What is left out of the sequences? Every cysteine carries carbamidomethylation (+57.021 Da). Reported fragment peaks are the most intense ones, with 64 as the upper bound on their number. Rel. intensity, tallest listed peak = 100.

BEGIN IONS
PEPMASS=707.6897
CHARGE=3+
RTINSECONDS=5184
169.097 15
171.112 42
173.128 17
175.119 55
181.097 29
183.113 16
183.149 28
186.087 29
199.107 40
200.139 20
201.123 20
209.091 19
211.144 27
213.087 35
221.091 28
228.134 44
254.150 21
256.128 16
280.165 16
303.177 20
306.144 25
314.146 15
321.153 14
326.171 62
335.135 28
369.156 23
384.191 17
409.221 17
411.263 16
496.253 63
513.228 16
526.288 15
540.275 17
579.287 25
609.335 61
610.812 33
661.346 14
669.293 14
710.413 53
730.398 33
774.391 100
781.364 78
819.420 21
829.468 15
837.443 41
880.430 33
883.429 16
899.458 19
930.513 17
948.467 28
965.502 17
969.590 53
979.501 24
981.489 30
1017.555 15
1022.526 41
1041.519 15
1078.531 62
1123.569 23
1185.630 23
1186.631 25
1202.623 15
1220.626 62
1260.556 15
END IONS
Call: GGAQGGSATLTPTGQEVLSAYR (confidence 0.99)
Mods: none | Mass error: -1.2 ppm | Bonds covered: 12 of 21 | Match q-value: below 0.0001 | Organism: Ruegeria pomeroyi
Peak annotations: 496.25: y4 | 1220.63: y11 | 609.34: y5 | 175.12: y1 | 1022.53: y9 | 837.44: y7 | 610.81: y11(2+) | 186.09: b3 | 948.47: y8-NH3 | 1123.57: y10 | 409.22: y3 | 965.50: y8 | 513.23: internal PTGQE | 256.13: internal PTG | 883.43: b11-H2O | 1202.62: y11-H2O | 314.15: b4 | 321.15: y2-NH3 | 669.29: b9-H2O | 661.35: y12(2+)
Apparently also in the isolation window: YGNPTVAMFEQR (2+, m/z 706.83): 221.09: b2 | 303.18: y2 | 335.14: b3 | 579.29: y4 | 781.36: y6 | 880.43: y7 | 1078.53: y9

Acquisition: The study covers Alteromonas macleodii and Ruegeria pomeroyi DSS-3. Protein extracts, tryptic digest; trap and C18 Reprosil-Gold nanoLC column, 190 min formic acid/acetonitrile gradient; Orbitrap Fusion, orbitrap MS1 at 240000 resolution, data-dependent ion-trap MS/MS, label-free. Peptides were produced with trypsin as the protease. MS/MS acquired on Orbitrap Fusion.